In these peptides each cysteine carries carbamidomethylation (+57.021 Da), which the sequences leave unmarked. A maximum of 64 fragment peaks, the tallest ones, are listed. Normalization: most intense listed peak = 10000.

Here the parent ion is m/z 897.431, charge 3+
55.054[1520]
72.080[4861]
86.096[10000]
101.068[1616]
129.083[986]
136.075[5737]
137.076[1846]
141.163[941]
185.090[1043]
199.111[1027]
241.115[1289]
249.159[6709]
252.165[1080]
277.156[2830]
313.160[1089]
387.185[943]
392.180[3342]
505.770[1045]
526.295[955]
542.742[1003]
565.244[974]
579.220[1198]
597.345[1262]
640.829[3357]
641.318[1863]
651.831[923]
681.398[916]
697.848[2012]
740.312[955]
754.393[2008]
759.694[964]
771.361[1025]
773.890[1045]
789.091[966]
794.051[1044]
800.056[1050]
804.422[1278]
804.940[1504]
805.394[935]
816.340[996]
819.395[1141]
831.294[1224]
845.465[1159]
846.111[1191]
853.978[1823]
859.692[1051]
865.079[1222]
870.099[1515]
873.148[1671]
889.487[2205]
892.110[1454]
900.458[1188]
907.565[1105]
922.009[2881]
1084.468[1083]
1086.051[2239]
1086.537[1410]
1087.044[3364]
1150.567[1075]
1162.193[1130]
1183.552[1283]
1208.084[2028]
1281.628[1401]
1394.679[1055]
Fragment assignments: 526.30 is y(4), 640.83 is y(11)++, 1394.68 is y(13) +GG, 697.85 is y(13)++, 754.39 is y(14)++ +L, 1086.05 is y(20)++, 805.39 is y(22)+++ +DQ, 277.16 is b(2) +YL, 392.18 is b(3) +D, 1084.47 is b(9), 1183.55 is b(10) +V, 249.16 is a(2), 72.08 is imm V, 86.10 is imm L/I, 136.08 is imm Y
Candidate peptides:
1. YLDQSCFAVVLGGPEETGQLLEHK (probable)
Mods: only the fixed ones
Molecular formula: C119H184N30O39S
Theoretical neutral mass: 2689.3058 Da
Explained intensity: 43%
Bonds covered: 8 of 23
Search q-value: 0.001
Neutral mass: 2689.271 Da

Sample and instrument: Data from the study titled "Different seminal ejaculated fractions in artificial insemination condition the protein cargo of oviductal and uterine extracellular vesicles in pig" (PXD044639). The sample analysed here came from Sus scrofa domesticus. Oviductal flushing EVs isolated by serial ultracentrifugation; in-solution trypsin digestion with ProteaseMax, DTT/IAA; AdvanceBio Peptide Mapping C18 column, 0–40% acetonitrile gradient; Agilent 6550 Q-TOF, positive ESI, auto MS/MS. The sample: strain: Large White x Landrace crossbred sows; time: day 6 after onset of estrus or insemination; method: Agilent 6550 Q-TOF, reversed-phase C18, positive ESI, auto MS/MS. Digestion: trypsin. Note that fragmentation was by CID.